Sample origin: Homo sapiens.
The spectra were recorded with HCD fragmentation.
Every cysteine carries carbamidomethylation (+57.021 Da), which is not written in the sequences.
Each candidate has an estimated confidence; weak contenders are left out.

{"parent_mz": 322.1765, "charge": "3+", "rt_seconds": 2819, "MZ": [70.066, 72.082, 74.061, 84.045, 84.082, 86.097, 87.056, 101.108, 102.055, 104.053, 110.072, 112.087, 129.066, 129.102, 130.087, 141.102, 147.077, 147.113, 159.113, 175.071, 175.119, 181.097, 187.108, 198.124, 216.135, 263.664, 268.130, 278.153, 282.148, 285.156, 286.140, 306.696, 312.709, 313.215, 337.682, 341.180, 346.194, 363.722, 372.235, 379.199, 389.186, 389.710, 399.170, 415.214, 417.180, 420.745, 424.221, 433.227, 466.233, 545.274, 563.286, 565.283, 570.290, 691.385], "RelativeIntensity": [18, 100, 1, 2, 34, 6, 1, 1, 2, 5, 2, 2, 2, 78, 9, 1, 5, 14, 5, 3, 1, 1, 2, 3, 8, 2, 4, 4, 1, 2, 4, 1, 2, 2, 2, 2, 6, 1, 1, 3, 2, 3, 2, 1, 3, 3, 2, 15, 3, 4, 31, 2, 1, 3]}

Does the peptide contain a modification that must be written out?
Nope.

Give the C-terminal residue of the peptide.
That is lysine (K).

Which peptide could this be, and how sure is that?
VSSKPSTMK
Confidence: 0.99

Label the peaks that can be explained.
- 147.113: y1 +K
- 74.061: y1++
- 278.153: y2 +M
- 379.199: y3 +T
- 466.233: y4 +S
- 563.286: y5 +P
- 282.148: y5++
- 691.385: y6 +K
- 346.194: y6++
- 389.710: y7++ +S
- 433.227: y8++ +S
- 187.108: b2 +VS
- 129.102: y1-H2O
- 130.087: y1-NH3
- 181.097: y3-H2O++
- 545.274: y5-H2O
- 337.682: y6-NH3++
- 424.221: y8-H2O++
- 159.113: a2
- 147.077: internal SS-CO
- 175.071: internal SS
- 198.124: internal SK-H2O
- 216.135: internal SK
- 268.130: internal PST-H2O
- 286.140: internal PST
- 417.180: internal PSTM
- 70.066: immonium P
- 72.082: immonium V
- 84.082: immonium K-NH3
- 101.108: immonium K
- 104.053: immonium M

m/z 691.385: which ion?
The ion observed at m/z 691.385 is y6. It represents the last 6 residues (KPSTMK), charge 1+.

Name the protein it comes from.
Fatty acid CoA ligase Acsl3 (ACSL3, O95573), residues 5 to 13.

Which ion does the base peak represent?
m/z 72.082 corresponds to immonium V, i.e. the immonium ion of valine.